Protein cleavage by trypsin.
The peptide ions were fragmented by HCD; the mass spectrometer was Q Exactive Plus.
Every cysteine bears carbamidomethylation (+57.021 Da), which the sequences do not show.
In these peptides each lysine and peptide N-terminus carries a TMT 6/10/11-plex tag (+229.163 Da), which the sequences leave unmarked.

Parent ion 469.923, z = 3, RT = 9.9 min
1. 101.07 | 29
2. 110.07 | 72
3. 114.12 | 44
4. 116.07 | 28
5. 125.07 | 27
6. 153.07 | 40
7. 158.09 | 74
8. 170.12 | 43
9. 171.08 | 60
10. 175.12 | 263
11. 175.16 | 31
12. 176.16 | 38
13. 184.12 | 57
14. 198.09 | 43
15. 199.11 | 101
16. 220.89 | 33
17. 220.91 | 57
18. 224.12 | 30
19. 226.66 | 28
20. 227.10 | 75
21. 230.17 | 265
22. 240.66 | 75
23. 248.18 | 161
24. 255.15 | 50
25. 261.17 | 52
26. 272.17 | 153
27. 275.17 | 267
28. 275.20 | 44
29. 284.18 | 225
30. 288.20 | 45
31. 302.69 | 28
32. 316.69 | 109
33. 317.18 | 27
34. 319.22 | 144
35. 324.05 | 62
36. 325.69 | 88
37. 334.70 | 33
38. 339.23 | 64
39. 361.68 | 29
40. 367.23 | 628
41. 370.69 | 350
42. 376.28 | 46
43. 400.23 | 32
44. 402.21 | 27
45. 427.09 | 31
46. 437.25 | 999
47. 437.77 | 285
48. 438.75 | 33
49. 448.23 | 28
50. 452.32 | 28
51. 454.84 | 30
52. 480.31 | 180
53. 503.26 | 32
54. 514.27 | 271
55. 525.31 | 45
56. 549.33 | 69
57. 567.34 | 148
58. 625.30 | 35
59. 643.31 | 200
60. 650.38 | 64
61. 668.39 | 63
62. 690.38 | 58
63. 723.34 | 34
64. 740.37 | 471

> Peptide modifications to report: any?
No reportable modification.

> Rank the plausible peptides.
HLSTPENQPR
Conf.: 0.99

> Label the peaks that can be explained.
[(175.12, "y1+"), (272.17, "y2+"), (400.23, "y3+"), (514.27, "y4+"), (643.31, "y5+"), (740.37, "y6+"), (370.69, "y6++"), (367.23, "b1+"), (184.12, "b1++"), (480.31, "b2+"), (240.66, "b2++"), (567.34, "b3+"), (284.18, "b3++"), (668.39, "b4+"), (334.70, "b4++"), (158.09, "y1-NH3+"), (255.15, "y2-NH3+"), (625.30, "y5-H2O+"), (723.34, "y6-NH3+"), (361.68, "y6-H2O++"), (549.33, "b3-H2O+"), (275.17, "b3-H2O++"), (650.38, "b4-H2O+"), (325.69, "b4-H2O++"), (438.75, "b6-H2O++"), (339.23, "a1+"), (452.32, "a2+"), (199.11, "TP internal"), (227.10, "PE internal"), (101.07, "Q immonium"), (110.07, "H immonium"), (230.17, "cleaved tag")]

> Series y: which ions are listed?
y1, y2, y3, y4, y5 and y6.

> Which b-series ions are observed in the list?
b1, b2, b3 and b4.